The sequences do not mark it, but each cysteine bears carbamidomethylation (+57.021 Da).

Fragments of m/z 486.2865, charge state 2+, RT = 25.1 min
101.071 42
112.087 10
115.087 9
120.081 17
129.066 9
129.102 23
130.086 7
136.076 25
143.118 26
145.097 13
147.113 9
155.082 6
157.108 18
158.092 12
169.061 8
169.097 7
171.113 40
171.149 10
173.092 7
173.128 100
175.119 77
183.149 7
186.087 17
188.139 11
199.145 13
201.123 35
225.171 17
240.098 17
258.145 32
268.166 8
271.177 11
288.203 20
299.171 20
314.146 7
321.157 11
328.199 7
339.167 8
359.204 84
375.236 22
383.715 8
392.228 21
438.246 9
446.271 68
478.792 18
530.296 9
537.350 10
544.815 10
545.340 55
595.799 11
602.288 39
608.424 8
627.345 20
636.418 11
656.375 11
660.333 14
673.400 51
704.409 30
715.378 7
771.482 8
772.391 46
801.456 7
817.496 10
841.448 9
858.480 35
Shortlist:
- LGQQVASLR [0.99]
Chemical formula: C41H74N14O13; Backbone bonds with an ion: 8 of 8; Protein: Uncharacterized protein (CHLRE_07g325751v5, A0A2K3DJH0); Protein's organism: Chlamydomonas reinhardtii; Residues whose order the peaks leave open: none
Assignments:
101.07 imm. Q
112.09 imm. R-NH3
143.12 a2
157.11 y1-H2O
158.09 y1-NH3
171.11 b2
175.12 y1
258.15 internal VAS
271.18 a3
288.20 y2
299.17 b3
314.15 internal GQQ
328.20 y6-H2O++
375.24 y3
392.23 y7-H2O++
446.27 y4
545.34 y5
656.38 y6-NH3
673.40 y6
801.46 y7
841.45 y8-NH3
858.48 y8

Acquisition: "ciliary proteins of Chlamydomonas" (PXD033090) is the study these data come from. Derived from Chlamydomonas reinhardtii. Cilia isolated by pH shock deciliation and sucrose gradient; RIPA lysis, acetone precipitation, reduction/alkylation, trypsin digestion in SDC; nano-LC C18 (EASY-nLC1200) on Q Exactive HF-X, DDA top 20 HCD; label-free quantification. Sample conditions: strain: 21gr (CC-1690, mt+); genotype: wild type; material: cilia. Proteolysis was carried out with trypsin. Fragmentation: HCD.